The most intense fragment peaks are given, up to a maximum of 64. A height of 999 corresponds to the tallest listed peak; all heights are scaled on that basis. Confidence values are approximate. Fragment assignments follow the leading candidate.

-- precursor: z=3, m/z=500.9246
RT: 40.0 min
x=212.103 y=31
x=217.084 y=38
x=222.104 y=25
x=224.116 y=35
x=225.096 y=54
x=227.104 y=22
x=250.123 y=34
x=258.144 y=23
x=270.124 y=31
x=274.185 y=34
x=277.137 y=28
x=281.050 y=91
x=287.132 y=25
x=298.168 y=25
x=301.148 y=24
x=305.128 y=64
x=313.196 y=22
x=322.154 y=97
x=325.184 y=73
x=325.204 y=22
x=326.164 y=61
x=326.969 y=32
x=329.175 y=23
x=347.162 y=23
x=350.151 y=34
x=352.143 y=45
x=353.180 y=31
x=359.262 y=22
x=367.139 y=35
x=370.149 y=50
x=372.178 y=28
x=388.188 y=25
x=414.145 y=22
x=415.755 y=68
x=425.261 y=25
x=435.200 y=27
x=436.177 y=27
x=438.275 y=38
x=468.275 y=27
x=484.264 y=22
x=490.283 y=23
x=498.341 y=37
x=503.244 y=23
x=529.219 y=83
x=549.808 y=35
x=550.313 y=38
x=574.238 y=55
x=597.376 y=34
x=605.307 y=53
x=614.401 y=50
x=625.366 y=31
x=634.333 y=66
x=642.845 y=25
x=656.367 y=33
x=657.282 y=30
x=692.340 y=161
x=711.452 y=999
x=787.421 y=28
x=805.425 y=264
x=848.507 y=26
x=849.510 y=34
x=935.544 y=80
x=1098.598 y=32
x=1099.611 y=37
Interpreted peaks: {"217.084": "b2", "274.185": "y2", "325.184": "internal-PNL", "438.275": "internal-PNLL", "468.275": "y8²⁺", "549.808": "y9²⁺", "550.313": "y9²⁺ M+1", "574.238": "internal-WYSH", "597.376": "y5-NH3", "614.401": "y5", "634.333": "y10-NH3²⁺", "642.845": "y10²⁺", "711.452": "y6", "848.507": "y7", "935.544": "y8", "1098.598": "y9"}
Proposed peptide: SEWYSHPNLLVR
How sure: 0.99
Mods: none; Molecular formula: C69H101N19O19; Calculated mass: 1499.7521 Da; Precursor error: -0.1 ppm; Matched intensity: 44%; Observed mass: 1499.752 Da

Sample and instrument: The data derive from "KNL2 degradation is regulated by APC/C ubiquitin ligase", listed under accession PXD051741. Organism of origin: Arabidopsis thaliana. Conditions of this sample: extract: IgG bead affinity purification, in-gel tryptic digest. Protease for the digest: trypsin. The experiment used maXis as its mass spectrometer.